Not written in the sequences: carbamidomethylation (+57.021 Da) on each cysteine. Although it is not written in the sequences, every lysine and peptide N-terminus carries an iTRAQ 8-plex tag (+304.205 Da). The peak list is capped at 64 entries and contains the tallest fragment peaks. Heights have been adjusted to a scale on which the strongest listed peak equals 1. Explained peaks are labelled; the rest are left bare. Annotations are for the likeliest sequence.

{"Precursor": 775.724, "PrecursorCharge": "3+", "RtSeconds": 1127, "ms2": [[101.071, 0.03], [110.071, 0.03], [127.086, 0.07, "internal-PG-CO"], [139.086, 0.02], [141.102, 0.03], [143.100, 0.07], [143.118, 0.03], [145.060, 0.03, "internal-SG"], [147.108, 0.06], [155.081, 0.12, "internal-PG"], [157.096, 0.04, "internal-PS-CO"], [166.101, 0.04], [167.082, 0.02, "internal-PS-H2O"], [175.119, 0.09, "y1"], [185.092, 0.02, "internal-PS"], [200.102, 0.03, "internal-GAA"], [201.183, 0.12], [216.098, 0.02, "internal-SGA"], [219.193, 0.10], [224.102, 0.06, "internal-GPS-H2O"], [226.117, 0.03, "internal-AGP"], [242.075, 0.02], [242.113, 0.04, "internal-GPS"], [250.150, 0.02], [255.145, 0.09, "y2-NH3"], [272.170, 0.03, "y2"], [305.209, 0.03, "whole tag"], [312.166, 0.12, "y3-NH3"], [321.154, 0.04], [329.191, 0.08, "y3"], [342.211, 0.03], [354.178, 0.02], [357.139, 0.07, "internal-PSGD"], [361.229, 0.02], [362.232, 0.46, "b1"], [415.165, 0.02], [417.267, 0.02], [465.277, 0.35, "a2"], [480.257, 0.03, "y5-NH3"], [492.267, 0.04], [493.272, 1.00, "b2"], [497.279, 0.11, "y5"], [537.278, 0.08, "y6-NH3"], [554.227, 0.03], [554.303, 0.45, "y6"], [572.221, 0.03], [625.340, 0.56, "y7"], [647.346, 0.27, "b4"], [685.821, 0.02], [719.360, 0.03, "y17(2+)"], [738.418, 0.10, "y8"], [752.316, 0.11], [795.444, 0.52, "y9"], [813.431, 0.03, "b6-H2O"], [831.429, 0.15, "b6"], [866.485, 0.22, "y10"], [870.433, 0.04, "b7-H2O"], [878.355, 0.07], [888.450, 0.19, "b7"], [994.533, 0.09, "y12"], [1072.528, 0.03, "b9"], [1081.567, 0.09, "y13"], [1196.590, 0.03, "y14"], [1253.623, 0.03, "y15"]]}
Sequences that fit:
#1 GMPGPSGPSGDSGAAGIAGPAGPR - secure, 99%
Modified residues: only the fixed ones; Theoretical neutral mass: 2324.1486 Da; Matched intensity: 85%; Cleavages seen: 18 of 23; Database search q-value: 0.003; Taxon: Ctenopharyngodon idella; Neutral mass: 2324.150 Da; Specificity: one end was not made by the enzyme

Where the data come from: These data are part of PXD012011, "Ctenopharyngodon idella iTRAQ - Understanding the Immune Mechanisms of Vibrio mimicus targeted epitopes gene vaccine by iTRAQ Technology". Species: Ctenopharyngodon idella. Protein cleavage by trypsin. Acquired on Q Exactive.